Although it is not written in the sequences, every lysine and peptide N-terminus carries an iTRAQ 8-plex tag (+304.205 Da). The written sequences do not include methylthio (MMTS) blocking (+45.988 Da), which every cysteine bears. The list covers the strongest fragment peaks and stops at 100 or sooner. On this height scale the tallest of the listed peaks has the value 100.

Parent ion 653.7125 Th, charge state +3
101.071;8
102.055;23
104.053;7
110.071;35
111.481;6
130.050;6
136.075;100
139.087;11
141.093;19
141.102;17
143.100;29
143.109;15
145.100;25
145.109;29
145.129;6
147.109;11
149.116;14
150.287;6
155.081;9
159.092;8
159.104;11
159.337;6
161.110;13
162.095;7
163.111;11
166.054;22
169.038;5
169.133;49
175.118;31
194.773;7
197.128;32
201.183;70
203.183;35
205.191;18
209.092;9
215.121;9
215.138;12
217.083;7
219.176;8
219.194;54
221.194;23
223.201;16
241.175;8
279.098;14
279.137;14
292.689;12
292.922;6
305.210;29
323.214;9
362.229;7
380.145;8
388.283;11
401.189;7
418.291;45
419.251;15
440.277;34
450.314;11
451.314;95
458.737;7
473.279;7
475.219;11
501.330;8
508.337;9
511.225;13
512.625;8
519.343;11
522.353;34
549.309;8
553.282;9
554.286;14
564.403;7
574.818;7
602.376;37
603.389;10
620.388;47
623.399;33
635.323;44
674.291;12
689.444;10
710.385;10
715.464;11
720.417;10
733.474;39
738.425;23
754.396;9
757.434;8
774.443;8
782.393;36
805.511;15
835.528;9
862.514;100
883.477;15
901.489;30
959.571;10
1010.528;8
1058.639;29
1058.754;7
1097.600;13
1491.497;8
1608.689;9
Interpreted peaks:
| m/z | ion |
|---|---|
| 451.314 | y1 |
| 522.353 | y2 |
| 623.399 | y3 |
| 738.425 | y4 |
| 901.489 | y5 |
| 1097.600 | y7 |
| 549.309 | y7++ |
| 418.291 | b1 |
| 519.343 | b2 |
| 620.388 | b3 |
| 733.474 | b4 |
| 862.514 | b5 |
| 959.571 | b6 |
| 1058.639 | b7 |
| 720.417 | y4-H2O |
| 883.477 | y5-H2O |
| 501.330 | b2-H2O |
| 602.376 | b3-H2O |
| 715.464 | b4-H2O |
| 380.145 | int. YDT |
| 475.219 | int. PVYD |
| 102.055 | Imm-E |
| 136.075 | Imm-Y |
| 305.210 | tag ion |
Candidates:
1) LTTIEPVYDTAK, confident, 99%
Mods: only the fixed ones; Elemental formula: C75[13C]14H147N19[15N]2O27; Intensity explained: 40%; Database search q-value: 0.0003; Observed mass: 1958.116 Da; Order taken from the database: none

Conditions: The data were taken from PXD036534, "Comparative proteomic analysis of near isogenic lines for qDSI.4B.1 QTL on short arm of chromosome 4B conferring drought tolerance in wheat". Sample species: Triticum aestivum. Sample conditions: strain: near-isogenic line pair qDSI.4B.1-8; material: flag leaf; time: 7 days after anthesis; fraction: 8. Digestion enzyme: trypsin. Acquisition was done on Q Exactive HF.